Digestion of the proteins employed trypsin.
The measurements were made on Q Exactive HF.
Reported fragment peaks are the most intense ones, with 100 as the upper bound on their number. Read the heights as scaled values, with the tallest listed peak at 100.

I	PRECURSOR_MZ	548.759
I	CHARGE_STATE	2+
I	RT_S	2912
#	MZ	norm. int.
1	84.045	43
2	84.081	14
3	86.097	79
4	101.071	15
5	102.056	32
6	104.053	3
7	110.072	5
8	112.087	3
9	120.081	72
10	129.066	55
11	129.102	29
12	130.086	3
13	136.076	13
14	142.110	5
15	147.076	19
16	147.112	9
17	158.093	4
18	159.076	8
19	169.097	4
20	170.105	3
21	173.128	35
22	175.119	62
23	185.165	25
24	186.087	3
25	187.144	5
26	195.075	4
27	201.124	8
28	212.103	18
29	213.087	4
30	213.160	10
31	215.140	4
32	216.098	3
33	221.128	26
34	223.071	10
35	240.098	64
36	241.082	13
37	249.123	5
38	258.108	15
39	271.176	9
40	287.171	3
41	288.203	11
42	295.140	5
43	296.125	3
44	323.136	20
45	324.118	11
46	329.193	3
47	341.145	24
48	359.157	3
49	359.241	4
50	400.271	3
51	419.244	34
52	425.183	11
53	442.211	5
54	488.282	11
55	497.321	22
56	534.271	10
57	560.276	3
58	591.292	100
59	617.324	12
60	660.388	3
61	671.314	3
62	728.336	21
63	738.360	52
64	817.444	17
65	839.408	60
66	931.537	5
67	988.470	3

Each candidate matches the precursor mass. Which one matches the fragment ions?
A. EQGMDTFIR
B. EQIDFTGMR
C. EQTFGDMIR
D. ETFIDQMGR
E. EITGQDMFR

Candidate C, EQTFGDMIR. Number of matched b and y ions: 4 for A, 3 for B, 9 for C, 1 for D and 1 for E.

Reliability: 99%
What each peak is:
  591.292 y5
  86.097 L/I immonium
  120.081 F immonium
  240.098 b2-H2O
  175.119 y1
  839.408 y7
  738.360 y6
  84.045 E-H2O immonium
  419.244 y3
  102.056 a1
  221.128 int. TF-CO
  341.145 b3-H2O
  101.071 Q immonium
  258.108 b2
  241.082 b2-NH3
  288.203 y2
  534.271 y4
  271.176 y2-NH3
  249.123 int. TF
  158.093 y1-NH3
  112.087 R-NH3 immonium
  359.157 b3
  104.053 M immonium